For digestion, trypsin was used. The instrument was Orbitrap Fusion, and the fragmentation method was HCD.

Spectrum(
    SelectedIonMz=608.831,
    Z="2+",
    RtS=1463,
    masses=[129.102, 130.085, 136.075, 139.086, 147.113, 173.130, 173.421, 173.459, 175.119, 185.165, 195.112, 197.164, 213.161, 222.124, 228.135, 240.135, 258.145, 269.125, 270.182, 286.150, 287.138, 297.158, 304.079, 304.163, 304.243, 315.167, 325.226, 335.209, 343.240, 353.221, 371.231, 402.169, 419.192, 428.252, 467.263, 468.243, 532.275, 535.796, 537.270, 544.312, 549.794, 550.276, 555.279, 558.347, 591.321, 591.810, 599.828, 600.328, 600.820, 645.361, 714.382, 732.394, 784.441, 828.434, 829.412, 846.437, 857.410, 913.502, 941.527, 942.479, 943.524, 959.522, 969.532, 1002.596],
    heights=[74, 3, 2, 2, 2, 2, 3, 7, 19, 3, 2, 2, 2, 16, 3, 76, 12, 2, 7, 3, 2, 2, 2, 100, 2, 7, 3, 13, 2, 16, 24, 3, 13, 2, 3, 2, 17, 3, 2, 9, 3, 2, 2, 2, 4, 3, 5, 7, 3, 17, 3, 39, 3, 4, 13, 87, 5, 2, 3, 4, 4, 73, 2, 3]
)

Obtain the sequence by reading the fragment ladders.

The precursor at m/z 608.831, charge 2+, has a neutral mass of 1215.647 Da.

The y ladder begins at 19.018 (water plus a proton) and is read from the C-terminus:
y1 175.119: +156.101 = R
y2 304.163: +129.044 = E
y3 419.192: +115.029 = D
y4 532.275: +113.083 = L/I
y5 645.361: +113.086 = L/I
y6 732.394: +87.033 = S
y7 846.437: +114.043 = N
y8 959.522: +113.085 = L/I
Gap between the last y ion and the whole peptide (MH+): 257.13 = a mass that would fit A + W, or E + K, or R + T

The b ladder begins at 1.007 (a proton) and is read from the N-terminus:
b2 258.145: +257.138 = a mass that would fit E + K, or R + T
b3 371.231: +113.086 = L/I
b(n) 913.502: +542.271 = residues left unassigned
From the last b ion up to MH+ less water: 285.14 = a mass that would fit E + R, or V + W

Combined: [257.138]LNSLLDER. These steps give only the mass of each gap. I and L are not distinguished.

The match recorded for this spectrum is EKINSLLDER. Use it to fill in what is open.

The gap of 257.138 is EK, calculated 257.138.
Whole peptide: calculated 1215.646 Da, measured 1215.647.

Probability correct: 99%
Identified fragments: 175.12 y(1); 228.14 internal IN; 240.14 b(2)-H2O; 258.15 b(2); 286.15 y(2)-H2O; 287.14 y(2)-NH3; 297.16 internal INS-H2O; 304.16 y(2); 315.17 internal INS; 343.24 a(3); 353.22 b(3)-H2O; 371.23 b(3); 402.17 y(3)-NH3; 419.19 y(3); 428.25 internal INSL; 467.26 b(4)-H2O; 468.24 b(4)-NH3; 532.28 y(4); 535.80 y(9)-NH3++; 544.31 y(9)++; 555.28 b(5)-NH3; 599.83 precursor-H2O++; 600.33 precursor-NH3++; 645.36 y(5); 714.38 y(6)-H2O; 732.39 y(6); 828.43 y(7)-H2O; 829.41 y(7)-NH3; 846.44 y(7); 913.50 b(8); 959.52 y(8)